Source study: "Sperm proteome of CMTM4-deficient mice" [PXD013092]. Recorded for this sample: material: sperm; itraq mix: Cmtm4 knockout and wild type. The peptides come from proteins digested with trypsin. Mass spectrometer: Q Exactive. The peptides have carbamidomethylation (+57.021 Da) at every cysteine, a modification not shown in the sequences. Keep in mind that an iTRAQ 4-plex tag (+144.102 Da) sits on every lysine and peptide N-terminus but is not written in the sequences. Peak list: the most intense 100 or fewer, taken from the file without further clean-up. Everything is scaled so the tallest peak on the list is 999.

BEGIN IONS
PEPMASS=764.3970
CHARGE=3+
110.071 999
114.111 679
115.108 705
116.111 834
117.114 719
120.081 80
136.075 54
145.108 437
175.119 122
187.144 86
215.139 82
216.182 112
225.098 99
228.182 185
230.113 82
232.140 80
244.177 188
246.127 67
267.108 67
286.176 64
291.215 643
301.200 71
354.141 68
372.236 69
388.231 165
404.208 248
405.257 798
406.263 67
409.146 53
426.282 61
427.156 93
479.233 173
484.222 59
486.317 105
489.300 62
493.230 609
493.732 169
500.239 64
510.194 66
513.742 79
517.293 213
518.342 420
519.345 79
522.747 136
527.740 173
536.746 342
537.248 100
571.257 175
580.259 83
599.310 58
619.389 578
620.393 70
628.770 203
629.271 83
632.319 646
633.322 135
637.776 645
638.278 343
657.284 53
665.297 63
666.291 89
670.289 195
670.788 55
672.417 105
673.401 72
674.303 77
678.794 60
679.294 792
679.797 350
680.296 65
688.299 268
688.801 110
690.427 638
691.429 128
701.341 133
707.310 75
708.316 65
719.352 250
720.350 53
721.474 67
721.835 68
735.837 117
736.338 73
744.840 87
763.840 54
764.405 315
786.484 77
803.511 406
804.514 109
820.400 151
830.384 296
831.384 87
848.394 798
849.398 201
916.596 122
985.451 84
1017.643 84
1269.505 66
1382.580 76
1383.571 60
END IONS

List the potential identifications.
VCIDSEHSSDTLLATLNK
Posterior probability: 99%

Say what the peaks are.
y1 (291.22), y2 (405.26), y3 (518.34), y4 (619.39), y5 (690.43), y6 (803.51), y7 (916.60), y8 (1017.64), b1 (244.18), b2 (404.21), b3 (517.29), b4 (632.32), b5 (719.35), b6 (848.39), b7 (985.45), b7^2 (493.23), b8^2 (536.75), b9^2 (580.26), b10^2 (637.78), b11^2 (688.30), b12^2 (744.84), y2-NH3 (388.23), y5-H2O (672.42), y5-NH3 (673.40), y6-NH3 (786.48), b5-H2O (701.34), b6-H2O (830.38), b7-H2O^2 (484.22), b8-H2O^2 (527.74), b9-H2O^2 (571.26), b10-H2O^2 (628.77), b11-H2O^2 (679.29), b12-H2O^2 (735.84), a1 (216.18), a3 (489.30), a6 (820.40), internal TL-CO (187.14), internal TL (215.14), internal HS (225.10), internal EH (267.11), internal LAT (286.18), internal SEH (354.14), internal HSSD (427.16), imm(H) (110.07), whole tag (145.11), reporter (114.11), reporter (115.11), reporter (116.11), reporter (117.11), y2 iso1 (406.26), b7^2 iso1 (493.73), y3 iso1 (519.35), b8^2 iso1 (537.25), y4 iso1 (620.39), b10-H2O^2 iso1 (629.27), b4 iso1 (633.32), b10^2 iso1 (638.28), b11-H2O^2 iso1 (679.80), b11-H2O^2 iso2 (680.30), b11^2 iso1 (688.80), y5 iso1 (691.43), b5 iso1 (720.35), b12-H2O^2 iso1 (736.34), y6 iso1 (804.51), b6-H2O iso1 (831.38), b6 iso1 (849.40)

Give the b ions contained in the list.
b1, b2, b3, b4, b5, b6, b7, b8, b9, b10, b11 and b12.

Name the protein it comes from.
Copper transport protein ATOX1 (Atox1, O08997), residues 40 to 57.